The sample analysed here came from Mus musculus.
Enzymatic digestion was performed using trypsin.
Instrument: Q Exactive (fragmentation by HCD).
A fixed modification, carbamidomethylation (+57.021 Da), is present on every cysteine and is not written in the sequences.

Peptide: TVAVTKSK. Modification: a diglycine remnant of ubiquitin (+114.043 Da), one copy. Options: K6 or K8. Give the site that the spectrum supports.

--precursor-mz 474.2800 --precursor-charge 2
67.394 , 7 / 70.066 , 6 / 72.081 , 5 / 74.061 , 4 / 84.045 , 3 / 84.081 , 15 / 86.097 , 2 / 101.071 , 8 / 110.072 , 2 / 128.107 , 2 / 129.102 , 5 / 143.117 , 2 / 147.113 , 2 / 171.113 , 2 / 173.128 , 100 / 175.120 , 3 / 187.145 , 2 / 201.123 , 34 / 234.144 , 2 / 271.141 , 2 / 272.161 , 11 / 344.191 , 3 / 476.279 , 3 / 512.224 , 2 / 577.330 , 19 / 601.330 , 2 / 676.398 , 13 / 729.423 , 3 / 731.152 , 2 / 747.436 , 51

The modification lies on K6, hence TVAVTK[GG]SK. Compatible with y1 at 147.113 and y2 at 234.144: K6. Not compatible: K8.

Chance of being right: 0.99
Peak labels:
72.081 immonium V
74.061 a1
84.081 immonium K-NH3
129.102 y1-H2O
143.117 int(VA-CO)
147.113 y1
171.113 int(VA)
173.128 a2
201.123 b2
234.144 y2
272.161 b3
344.191 int(TK[GG])
476.279 y3
577.330 y4
676.398 y5
729.423 y6-H2O
747.436 y6